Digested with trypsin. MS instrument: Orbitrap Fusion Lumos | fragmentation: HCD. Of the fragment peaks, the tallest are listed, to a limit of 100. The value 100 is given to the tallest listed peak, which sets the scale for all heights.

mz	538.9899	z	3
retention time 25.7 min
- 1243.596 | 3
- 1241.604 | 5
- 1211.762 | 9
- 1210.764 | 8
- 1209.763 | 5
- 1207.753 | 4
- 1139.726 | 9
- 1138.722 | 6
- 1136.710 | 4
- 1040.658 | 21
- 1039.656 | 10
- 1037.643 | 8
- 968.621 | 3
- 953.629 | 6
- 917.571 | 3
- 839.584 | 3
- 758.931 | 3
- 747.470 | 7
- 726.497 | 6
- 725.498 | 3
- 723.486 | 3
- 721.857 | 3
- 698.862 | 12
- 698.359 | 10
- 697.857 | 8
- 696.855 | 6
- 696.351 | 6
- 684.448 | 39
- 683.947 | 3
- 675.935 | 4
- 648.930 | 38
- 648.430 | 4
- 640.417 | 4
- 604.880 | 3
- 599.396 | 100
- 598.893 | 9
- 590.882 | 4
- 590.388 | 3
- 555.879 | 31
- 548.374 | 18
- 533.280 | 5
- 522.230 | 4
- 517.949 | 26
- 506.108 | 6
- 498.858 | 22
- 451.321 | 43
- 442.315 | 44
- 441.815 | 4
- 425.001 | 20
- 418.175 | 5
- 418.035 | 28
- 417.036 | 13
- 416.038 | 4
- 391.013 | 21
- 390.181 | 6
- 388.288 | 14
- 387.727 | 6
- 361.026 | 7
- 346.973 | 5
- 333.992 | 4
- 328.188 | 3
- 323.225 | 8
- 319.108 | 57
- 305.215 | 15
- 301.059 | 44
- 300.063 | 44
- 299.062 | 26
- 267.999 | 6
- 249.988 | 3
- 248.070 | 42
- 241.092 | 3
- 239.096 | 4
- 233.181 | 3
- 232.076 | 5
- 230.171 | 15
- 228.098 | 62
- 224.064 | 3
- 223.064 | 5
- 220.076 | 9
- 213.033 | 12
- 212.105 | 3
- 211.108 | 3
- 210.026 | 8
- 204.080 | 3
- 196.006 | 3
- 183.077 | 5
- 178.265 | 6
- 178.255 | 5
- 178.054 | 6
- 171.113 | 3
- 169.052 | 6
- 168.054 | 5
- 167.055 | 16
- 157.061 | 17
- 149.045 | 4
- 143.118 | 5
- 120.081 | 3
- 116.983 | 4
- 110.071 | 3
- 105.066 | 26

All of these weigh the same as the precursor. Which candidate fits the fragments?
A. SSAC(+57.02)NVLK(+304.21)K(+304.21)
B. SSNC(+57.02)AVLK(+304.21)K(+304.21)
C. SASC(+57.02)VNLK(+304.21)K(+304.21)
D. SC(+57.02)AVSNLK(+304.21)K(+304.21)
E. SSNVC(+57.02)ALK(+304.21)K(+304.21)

Candidate D: SC(+57.02)AVSNLK(+304.21)K(+304.21).

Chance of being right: 99%
Ions assigned:
599.40	y5 2+
319.11	b3
442.32	y2 2+
451.32	y1
248.07	b2
684.45	y7 2+
648.93	y6 2+
555.88	y4 2+
498.86	y3 2+
305.22	intact tag
220.08	a2
747.47	int(SNLK(+304.21))
390.18	a4
418.18	b4
590.88	y5-NH3 2+
675.94	y7-NH3 2+
640.42	y6-NH3 2+
590.39	y5-H2O 2+